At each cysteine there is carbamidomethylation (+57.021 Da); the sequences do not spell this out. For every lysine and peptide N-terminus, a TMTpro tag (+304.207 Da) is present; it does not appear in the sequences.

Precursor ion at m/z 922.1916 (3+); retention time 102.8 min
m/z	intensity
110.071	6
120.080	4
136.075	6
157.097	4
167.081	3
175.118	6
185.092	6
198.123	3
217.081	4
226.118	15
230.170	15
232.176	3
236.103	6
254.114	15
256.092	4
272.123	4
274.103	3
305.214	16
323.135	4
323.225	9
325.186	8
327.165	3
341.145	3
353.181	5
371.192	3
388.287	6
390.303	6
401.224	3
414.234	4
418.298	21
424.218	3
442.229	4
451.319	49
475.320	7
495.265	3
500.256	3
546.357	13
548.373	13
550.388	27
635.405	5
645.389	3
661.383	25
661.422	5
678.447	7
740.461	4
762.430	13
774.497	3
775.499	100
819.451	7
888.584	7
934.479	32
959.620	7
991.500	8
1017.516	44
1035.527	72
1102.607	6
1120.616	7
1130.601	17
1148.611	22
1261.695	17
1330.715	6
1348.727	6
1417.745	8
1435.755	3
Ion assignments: y1 +K (451.319), y2 +V (550.388), y3 +Q (678.447), y4 +P (775.499), y5 +L (888.584), y6 +A (959.620), b1 +I (418.298), b2 +Q (546.357), b3 +D (661.383), b4 +T (762.430), b5 +G (819.451), b6 +D (934.479), b7 +T (1035.527), b8 +I (1148.611), b9 +L (1261.695), b10 +S (1348.727), b11 +S (1435.755), y3-17 (661.422), b7-18 (1017.516), b8-18 (1130.601), b10-18 (1330.715), b11-18 (1417.745), a1 (390.303), a8 (1120.616), int. SP-28 (157.097), int. SP-18 (167.081), int. SP (185.092), int. PQ-28 (198.123), int. DT (217.081), int. PQ (226.118), int. SSP-18 (254.114), int. DTG-18 (256.092), int. SSP (272.123), int. DTG (274.103), int. PQV (325.186), int. PSSV (371.192), int. PSSVA (442.229), intact tag (305.214)
Proposed sequence: IQDTGDTILSSPSSVALPQVK [almost certain]
Theoretical neutral mass: 2763.5515 Da
Cleavages seen: 17 of 20
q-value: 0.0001
Taxon: Mus musculus
Precursor neutral mass: 2763.553 Da
Residues whose order the peaks leave open: P12-V15

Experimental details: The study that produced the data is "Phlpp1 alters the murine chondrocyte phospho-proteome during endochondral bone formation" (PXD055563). Taxon: Mus musculus. The sample: material: chondrocytes; extract: total protein (unenriched); fraction: 07. The protease here was trypsin. Mass spectrometer: Orbitrap Fusion Lumos.